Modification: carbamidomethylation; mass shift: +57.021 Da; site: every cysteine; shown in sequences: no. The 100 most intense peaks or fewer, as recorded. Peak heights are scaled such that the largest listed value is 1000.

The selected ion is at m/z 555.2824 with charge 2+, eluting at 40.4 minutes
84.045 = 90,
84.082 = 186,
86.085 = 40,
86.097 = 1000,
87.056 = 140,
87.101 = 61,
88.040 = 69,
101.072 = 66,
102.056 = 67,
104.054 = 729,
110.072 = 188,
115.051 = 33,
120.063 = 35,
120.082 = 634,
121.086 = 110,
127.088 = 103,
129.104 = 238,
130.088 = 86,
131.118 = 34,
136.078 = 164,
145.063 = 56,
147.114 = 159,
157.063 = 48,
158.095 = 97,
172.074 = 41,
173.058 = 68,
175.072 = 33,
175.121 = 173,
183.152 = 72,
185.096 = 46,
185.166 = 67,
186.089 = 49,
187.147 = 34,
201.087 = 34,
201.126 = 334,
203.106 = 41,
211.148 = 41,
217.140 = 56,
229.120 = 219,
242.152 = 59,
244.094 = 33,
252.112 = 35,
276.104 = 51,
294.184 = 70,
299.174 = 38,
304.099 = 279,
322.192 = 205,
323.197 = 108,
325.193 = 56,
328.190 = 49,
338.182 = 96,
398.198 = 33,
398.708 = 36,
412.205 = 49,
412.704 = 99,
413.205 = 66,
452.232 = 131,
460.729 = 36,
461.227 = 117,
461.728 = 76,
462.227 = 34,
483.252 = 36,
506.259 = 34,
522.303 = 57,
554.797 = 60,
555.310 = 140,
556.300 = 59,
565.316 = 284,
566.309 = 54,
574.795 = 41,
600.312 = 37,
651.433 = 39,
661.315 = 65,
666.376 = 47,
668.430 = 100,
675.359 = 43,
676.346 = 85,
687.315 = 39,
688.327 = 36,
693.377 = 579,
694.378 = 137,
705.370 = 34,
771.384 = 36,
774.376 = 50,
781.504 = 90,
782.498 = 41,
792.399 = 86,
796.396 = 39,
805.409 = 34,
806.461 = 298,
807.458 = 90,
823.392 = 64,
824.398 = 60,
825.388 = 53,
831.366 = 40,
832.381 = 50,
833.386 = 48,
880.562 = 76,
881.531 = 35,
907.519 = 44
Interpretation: DGMIQLNYR
Confidence in the match: secure, 99%
Alternative assignments: none close
Elemental formula: C47H76N14O15S
Theoretical neutral mass: 1108.5335 Da
Precursor error: +15.1 ppm
Backbone bonds with an ion: 7 of 8
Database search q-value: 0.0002
Protein match: Cation-independent mannose-6-phosphate receptor (IGF2R, P11717)
Position in protein: 702-710
Order not shown by the fragments: D1-G2
Ions assigned:
- 84.045: immonium Q-17
- 86.097: immonium L/I
- 87.056: immonium N
- 87.101: immonium L/I isotope
- 88.040: a1
- 101.072: immonium Q
- 104.054: immonium M
- 136.078: immonium Y
- 145.063: a2
- 158.095: y1-17
- 173.058: b2
- 175.121: y1
- 242.152: IQ internal
- 276.104: a3
- 304.099: b3
- 338.182: y2
- 452.232: y3
- 565.316: y4
- 676.346: y5-17
- 693.377: y5
- 694.378: y5 isotope
- 806.461: y6
- 807.458: y6 isotope

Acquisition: Source organism: Homo sapiens. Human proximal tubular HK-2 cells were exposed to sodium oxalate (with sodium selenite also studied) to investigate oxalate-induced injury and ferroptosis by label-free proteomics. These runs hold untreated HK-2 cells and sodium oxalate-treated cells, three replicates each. Recorded for this sample: strain: HK-2; material: cells; treatment: sodium oxalate. The proteins had been digested by trypsin. The mass spectrometer used was Q Exactive, with HCD as the fragmentation method.